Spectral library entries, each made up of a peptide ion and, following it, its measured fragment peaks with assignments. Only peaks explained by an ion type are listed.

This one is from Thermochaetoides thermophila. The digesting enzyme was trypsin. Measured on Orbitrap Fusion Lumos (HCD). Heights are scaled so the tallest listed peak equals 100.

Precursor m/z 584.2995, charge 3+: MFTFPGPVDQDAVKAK
218.150 / 9 y2; 221.129 / 14 int. FT-CO; 231.113 / 5 int. FT-H2O
249.124 / 7 int. FT; 251.122 / 48 a2; 279.117 / 16 b2
346.246 / 8 y3; 351.203 / 4 int. PGPV; 362.154 / 13 b3-H2O
380.165 / 11 b3; 466.231 / 10 int. PGPVD; 516.352 / 7 y5
535.797 / 18 y10^2+; 564.308 / 13 y11^2+; 603.829 / 7 y12-H2O^2+
612.835 / 100 y12^2+; 631.379 / 7 y6; 663.298 / 5 b6-H2O
686.369 / 15 y13^2+; 759.438 / 10 y7; 810.433 / 4 y15^2+
874.465 / 19 y8; 973.533 / 5 y9; 1070.586 / 8 y10
1127.607 / 11 y11; 1224.661 / 17 y12
Match probability: 0.99

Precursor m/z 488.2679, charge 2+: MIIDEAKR
217.136 / 94 a2; 245.132 / 17 b2; 503.294 / 16 y4
618.321 / 51 y5; 731.404 / 100 y6; 844.484 / 17 y7
Match probability: 0.95

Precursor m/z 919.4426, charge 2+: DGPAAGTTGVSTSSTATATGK
204.134 / 15 y2; 226.118 / 15 int. GPA; 252.097 / 8 b3-H2O
270.108 / 45 b3; 297.155 / 8 int. GPAA; 305.182 / 23 y3
313.150 / 23 a4; 323.135 / 14 b4-H2O; 341.145 / 31 b4
376.219 / 19 y4; 384.188 / 11 a5; 394.172 / 11 b5-H2O
412.182 / 43 b5; 469.203 / 12 b6; 477.266 / 25 y5
548.303 / 16 y6; 552.242 / 11 b7-H2O; 570.252 / 10 b7
649.351 / 14 y7; 653.288 / 10 b8-H2O; 710.309 / 10 b9-H2O
736.382 / 17 y8; 823.415 / 24 y9; 827.389 / 13 b10
924.462 / 25 y10; 993.485 / 9 y11-H2O; 1011.494 / 100 y11
1110.564 / 22 y12; 1167.584 / 66 y13; 1250.618 / 9 y14-H2O
1268.631 / 63 y14; 1369.679 / 27 y15; 1408.690 / 27 y16-H2O
1426.701 / 100 y16; 1497.737 / 26 y17
Match probability: 0.99